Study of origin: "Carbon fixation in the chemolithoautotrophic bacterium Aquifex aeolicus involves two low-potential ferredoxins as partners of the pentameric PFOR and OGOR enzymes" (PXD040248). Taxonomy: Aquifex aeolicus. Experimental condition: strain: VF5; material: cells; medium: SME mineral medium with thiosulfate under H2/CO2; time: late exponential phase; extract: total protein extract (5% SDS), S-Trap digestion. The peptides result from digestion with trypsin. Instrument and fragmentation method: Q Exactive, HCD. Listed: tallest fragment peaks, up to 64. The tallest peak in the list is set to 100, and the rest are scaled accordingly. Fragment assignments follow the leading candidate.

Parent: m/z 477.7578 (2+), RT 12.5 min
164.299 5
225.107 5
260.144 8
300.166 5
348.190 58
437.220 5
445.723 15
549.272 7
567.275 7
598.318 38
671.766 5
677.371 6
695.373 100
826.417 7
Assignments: 598.318 -> y6, 695.373 -> y7, 348.190 -> y7++, 826.417 -> y8, 260.144 -> b2, 677.371 -> y7-H2O, 437.220 -> b4-NH3, 549.272 -> internal PPGPAE
Candidates, best first:
1. KMPPGPAEK [90%]
Elemental formula: C42H71N11O12S
Calculated mass: 953.5004 Da
Explained intensity: 84%
Cleavages seen: 3 of 8
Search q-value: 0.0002
Species: Aquifex aeolicus
Residues the ladder does not order: P4-K9